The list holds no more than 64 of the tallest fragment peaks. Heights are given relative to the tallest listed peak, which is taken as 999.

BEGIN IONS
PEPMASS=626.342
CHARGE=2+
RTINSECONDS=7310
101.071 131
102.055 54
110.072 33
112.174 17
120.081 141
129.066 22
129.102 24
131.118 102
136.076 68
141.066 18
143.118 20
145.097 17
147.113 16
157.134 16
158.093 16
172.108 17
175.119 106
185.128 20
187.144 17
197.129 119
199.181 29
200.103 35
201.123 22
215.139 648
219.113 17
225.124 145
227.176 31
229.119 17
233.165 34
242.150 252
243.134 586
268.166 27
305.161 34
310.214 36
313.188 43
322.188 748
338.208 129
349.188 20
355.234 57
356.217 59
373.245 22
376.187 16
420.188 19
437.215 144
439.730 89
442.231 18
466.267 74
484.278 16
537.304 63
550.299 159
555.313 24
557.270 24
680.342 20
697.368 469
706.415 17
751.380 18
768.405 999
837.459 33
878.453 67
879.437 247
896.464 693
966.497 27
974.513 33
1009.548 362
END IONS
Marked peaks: 175.119 (y1), 322.188 (y2), 437.215 (y3), 550.299 (y4), 697.368 (y5), 349.188 (y5²⁺), 768.405 (y6), 896.464 (y7), 1009.548 (y8), 243.134 (b2), 356.217 (b3), 484.278 (b4), 555.313 (b5), 158.093 (y1-NH3), 305.161 (y2-NH3), 420.188 (y3-NH3), 680.342 (y5-NH3), 751.380 (y6-NH3), 878.453 (y7-H2O), 879.437 (y7-NH3), 439.730 (y7-H2O²⁺), 225.124 (b2-H2O), 338.208 (b3-H2O), 466.267 (b4-H2O), 537.304 (b5-H2O), 102.055 (a1), 215.139 (a2), 172.108 (int. QA-CO), 199.181 (int. LL-CO), 200.103 (int. QA), 201.123 (int. ID-CO), 219.113 (int. AF), 227.176 (int. LL), 229.119 (int. ID), 242.150 (int. LQ), 313.188 (int. LQA), 355.234 (int. LLQ), 376.187 (int. FID), 101.071 (immonium Q), 120.081 (immonium F)
Match: ELLQAFIDFR 0.50; alternatively ELLQAFLDFR 0.50
The I/L forms fit the peaks equally well.
Neutral mass: 1250.669 Da

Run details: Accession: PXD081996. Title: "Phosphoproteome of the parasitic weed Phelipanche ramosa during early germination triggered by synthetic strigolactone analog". Sample details: organism: Phelipanche ramosa; material: seeds. Proteins were subjected to digestion with trypsin. Instrument: Orbitrap Exploris 240 (fragmentation by HCD).